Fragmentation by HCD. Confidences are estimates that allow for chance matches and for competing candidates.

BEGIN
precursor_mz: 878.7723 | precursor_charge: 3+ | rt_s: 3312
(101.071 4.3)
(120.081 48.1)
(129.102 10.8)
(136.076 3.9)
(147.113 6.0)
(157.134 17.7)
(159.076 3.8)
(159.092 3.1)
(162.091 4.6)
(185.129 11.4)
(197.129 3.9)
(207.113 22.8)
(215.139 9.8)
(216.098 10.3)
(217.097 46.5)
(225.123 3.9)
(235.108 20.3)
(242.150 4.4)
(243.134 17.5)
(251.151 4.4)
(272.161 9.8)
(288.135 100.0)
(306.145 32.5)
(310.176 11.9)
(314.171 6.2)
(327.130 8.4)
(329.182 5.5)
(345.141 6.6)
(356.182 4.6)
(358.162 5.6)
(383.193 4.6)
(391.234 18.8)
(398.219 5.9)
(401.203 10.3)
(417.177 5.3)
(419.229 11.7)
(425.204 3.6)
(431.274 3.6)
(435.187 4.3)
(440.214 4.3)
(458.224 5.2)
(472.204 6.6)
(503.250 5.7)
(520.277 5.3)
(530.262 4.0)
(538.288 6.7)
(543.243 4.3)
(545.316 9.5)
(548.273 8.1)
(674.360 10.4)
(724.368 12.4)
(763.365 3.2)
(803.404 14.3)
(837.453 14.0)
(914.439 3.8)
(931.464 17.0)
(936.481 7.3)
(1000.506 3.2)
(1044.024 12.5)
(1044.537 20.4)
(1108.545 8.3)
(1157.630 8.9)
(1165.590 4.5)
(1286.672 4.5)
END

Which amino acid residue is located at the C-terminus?
K, lysine.

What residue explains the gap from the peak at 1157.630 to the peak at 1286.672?
The step is 129.042; glutamate (E) has residue mass 129.043 and matches it.

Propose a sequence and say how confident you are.
FSALESQLQDTQELLQEENRQK (very high, 99%)

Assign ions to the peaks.
immonium Q 101.071 | immonium F 120.081 | y1-H2O+ 129.102 | y1+ 147.113 | internal AL-CO 157.134 | internal SA 159.076 | internal AL 185.129 | a2+ 207.113 | internal LE-CO 215.139 | internal SQ 216.098 | b2-H2O+ 217.097 | internal LE-H2O 225.123 | b2+ 235.108 | internal QL 242.150 | internal LE 243.134 | internal SAL 272.161 | b3-H2O+ 288.135 | b3+ 306.145 | internal ALE 314.171 | internal ESQ-H2O 327.130 | internal SQL 329.182 | internal ESQ 345.141 | a4+ 391.234 | internal SALE 401.203 | b4+ 419.229 | y3+ 431.274 | internal LESQ 458.224 | a5+ 520.277 | b5-H2O+ 530.262 | y4+ 545.316 | b5+ 548.273 | y5+ 674.360 | b7+ 763.365 | y6+ 803.404 | y7-NH3+ 914.439 | y7+ 931.464 | y15++ 936.481 | y16++ 1000.506 | y17++ 1044.024 | y8+ 1044.537 | y18++ 1108.545 | y9+ 1157.630 | y10+ 1286.672

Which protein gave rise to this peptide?
Myosin-9 (MYH9, P35579), residues 1303 to 1324.

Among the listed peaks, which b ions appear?
b2, b3, b4, b5 and b7.

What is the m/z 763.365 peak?
That's b7+ at m/z 763.365, in other words the first 7 residues (FSALESQ), charge 1+.

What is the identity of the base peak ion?
m/z 288.135 is b3-H2O+: the first 3 residues (FSA), charge 1+ after loss of water.